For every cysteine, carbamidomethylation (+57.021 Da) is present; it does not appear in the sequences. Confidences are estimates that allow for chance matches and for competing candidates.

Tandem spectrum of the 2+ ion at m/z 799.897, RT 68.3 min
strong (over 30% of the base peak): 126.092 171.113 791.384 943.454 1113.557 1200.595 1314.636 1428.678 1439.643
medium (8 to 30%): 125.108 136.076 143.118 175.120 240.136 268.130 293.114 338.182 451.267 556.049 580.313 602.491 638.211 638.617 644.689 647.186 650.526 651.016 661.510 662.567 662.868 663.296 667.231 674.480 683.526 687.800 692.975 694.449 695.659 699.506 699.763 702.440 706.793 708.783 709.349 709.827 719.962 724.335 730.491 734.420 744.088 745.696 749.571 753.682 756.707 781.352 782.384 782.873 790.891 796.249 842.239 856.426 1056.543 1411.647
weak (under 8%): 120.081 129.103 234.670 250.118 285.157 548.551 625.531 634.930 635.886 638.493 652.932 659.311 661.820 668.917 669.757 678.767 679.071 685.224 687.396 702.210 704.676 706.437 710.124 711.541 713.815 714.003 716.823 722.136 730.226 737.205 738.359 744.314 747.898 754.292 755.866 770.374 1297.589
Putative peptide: [+42.0106]-KNNSGLSFEELYR (confidence 0.90)
Calculated mass: 1597.7736 Da | Matched intensity: 41% | Bond coverage: 12 of 12 | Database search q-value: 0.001 | Precursor neutral mass: 1597.779 Da | Residues the ladder does not order: none
What each peak is: 120.081 F immonium, 136.076 Y immonium, 143.118 a1+, 171.113 b1+, 175.120 y1+, 268.130 b2-NH3+, 285.157 b2+, 338.182 y2+, 451.267 y3+, 580.313 y4+, 709.349 y5+, 790.891 p-H2O++, 791.384 p-NH3++, 856.426 y6+, 943.454 y7+, 1056.543 y8+, 1113.557 y9+, 1200.595 y10+, 1314.636 y11+, 1411.647 y12-NH3+, 1428.678 y12+

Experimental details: The study's record names Homo sapiens and Mus musculus. Experimental condition: material: cortex; genotype: wild type; treatment: immunoprecipitation with anti-CUL3; time: adult; extract: immunoprecipitate. Protein cleavage by trypsin. Fragment spectra were generated by HCD and measured on Q Exactive.